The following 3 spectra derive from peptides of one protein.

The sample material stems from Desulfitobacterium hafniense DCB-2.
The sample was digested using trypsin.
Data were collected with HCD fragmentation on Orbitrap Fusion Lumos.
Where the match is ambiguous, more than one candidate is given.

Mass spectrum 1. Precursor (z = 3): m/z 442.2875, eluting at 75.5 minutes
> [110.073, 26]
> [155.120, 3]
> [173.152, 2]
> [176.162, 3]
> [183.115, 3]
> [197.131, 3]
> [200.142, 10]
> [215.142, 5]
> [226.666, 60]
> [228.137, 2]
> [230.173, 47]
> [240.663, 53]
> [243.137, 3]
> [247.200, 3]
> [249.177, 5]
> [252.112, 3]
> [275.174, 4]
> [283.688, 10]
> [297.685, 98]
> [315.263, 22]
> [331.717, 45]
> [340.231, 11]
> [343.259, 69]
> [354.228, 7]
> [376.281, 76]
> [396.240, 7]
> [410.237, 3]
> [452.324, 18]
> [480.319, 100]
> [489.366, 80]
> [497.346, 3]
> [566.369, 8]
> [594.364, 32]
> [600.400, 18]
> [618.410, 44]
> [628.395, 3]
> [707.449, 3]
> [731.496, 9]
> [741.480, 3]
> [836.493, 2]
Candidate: [TMT6plex]-LHNLELK[TMT6plex]
Chance of being right: 0.99
Close rivals: none close
Peaks accounted for: 110.073 (Imm-H), 200.142 (internal NL-CO), 215.142 (internal LE-CO), 228.137 (internal NL), 230.173 (intact tag), 240.663 (b2++), 243.137 (internal LE), 252.112 (internal HN), 297.685 (b3++), 315.263 (a1), 343.259 (b1), 354.228 (b4++), 376.281 (y1), 410.237 (b5-NH3++), 452.324 (a2), 480.319 (b2), 489.366 (y2), 566.369 (a3), 594.364 (b3), 600.400 (y3-H2O), 618.410 (y3), 707.449 (b4), 731.496 (y4), 836.493 (b5)

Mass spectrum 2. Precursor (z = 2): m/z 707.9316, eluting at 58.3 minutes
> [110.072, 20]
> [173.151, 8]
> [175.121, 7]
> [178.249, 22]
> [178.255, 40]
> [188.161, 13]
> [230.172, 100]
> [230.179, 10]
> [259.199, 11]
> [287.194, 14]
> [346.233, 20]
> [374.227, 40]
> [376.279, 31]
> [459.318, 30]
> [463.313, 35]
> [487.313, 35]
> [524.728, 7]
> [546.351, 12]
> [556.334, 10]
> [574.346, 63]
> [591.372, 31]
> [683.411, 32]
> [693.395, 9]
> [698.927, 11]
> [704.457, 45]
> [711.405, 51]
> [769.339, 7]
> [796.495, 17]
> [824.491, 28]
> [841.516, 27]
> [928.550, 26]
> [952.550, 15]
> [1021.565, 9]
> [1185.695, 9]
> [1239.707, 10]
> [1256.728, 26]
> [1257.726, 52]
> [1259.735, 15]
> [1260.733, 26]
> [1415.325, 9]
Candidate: [TMT6plex]-GSLSHLQSK[TMT6plex]
Chance of being right: 0.99
Close rivals: none close
Peaks accounted for: 110.072 (Imm-H), 230.172 (intact tag), 259.199 (a1), 287.194 (b1), 346.233 (a2), 374.227 (b2), 376.279 (y1), 459.318 (a3), 463.313 (y2), 487.313 (b3), 546.351 (a4), 556.334 (b4-H2O), 574.346 (b4), 591.372 (y3), 683.411 (a5), 693.395 (b5-H2O), 698.927 (p-H2O++), 704.457 (y4), 711.405 (b5), 796.495 (a6), 824.491 (b6), 841.516 (y5), 928.550 (y6), 952.550 (b7), 1021.565 (b8-H2O)

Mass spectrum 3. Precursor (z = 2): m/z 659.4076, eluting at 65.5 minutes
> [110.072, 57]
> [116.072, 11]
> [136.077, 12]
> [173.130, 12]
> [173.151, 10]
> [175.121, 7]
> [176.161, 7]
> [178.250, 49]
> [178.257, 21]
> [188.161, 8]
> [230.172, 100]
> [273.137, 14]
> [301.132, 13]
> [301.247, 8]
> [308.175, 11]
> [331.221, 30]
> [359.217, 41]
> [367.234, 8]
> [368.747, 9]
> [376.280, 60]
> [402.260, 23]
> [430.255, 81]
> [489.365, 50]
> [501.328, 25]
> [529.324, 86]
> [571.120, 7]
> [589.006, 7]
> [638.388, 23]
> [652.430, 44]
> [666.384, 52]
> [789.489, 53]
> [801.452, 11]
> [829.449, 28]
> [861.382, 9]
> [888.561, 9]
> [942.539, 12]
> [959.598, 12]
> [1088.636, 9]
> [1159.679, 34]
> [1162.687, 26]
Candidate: [TMT6plex]-EAVHYLK[TMT6plex]
Chance of being right: 0.99
Close rivals: none close
Peaks accounted for: 110.072 (Imm-H), 136.077 (Imm-Y), 230.172 (intact tag), 273.137 (internal HY-CO), 301.132 (internal HY), 308.175 (internal AVH), 331.221 (a1), 359.217 (b1), 376.280 (y1), 402.260 (a2), 430.255 (b2), 489.365 (y2), 501.328 (a3), 529.324 (b3), 638.388 (a4), 652.430 (y3), 666.384 (b4), 789.489 (y4), 801.452 (a5), 829.449 (b5), 888.561 (y5), 942.539 (b6), 959.598 (y6)

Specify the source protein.
Chromosome partition protein Smc (smc, Q24U48).

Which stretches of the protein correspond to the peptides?
GSLSHLQSK (392-400), EAVHYLK (572-578), LHNLELK (935-941).

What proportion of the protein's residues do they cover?
23 of its 1198 residues (2%).